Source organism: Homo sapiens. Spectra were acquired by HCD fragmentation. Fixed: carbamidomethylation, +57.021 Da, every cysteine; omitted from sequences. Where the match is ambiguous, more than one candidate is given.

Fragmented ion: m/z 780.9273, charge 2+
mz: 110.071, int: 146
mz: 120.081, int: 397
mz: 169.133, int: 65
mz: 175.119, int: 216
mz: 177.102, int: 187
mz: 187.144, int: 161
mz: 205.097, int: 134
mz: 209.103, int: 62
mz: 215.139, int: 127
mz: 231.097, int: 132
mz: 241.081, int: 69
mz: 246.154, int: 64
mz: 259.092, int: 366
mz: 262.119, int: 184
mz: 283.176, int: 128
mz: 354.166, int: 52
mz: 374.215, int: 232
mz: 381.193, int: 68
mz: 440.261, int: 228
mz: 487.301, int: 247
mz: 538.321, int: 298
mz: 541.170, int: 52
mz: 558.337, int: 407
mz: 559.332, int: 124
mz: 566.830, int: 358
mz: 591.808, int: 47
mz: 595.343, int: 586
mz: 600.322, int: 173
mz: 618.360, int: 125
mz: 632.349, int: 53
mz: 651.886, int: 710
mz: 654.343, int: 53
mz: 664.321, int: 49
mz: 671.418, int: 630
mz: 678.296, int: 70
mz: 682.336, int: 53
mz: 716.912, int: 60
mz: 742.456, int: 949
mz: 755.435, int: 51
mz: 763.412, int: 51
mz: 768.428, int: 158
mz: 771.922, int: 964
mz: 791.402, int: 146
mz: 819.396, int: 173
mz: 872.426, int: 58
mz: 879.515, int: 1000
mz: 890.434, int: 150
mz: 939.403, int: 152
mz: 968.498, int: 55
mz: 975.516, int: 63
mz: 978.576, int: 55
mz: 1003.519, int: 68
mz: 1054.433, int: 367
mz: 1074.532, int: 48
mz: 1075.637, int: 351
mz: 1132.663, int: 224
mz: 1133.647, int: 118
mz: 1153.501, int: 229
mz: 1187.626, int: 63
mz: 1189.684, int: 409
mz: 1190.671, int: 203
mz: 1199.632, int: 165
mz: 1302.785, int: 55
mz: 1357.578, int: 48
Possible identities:
1) EELGGPVHALAIQAR	99%
Modifications: none
Formula: C68H113N21O21
Calculated mass: 1559.8420 Da
Backbone bonds with an ion: 13 of 14
From protein: BolA-like protein 1 (BOLA1, Q9Y3E2)
Position in protein: 95-109
Taxon: Homo sapiens
Observed mass: 1559.840 Da
Marked peaks:
mz,ion
175.119,y1
246.154,y2
374.215,y3
487.301,y4
558.337,y5
671.418,y6
742.456,y7
879.515,y8
440.261,y8²⁺
978.576,y9
1075.637,y10
538.321,y10²⁺
1132.663,y11
566.830,y11²⁺
1189.684,y12
595.343,y12²⁺
651.886,y13²⁺
259.092,b2
682.336,b7
819.396,b8
890.434,b9
1003.519,b10
1187.626,b12
241.081,b2-H2O
354.166,b3-H2O
664.321,b7-H2O
872.426,b9-H2O
231.097,a2
654.343,a7
791.402,a8
771.922,p-H2O²⁺
209.103,internal HA
110.071,immonium H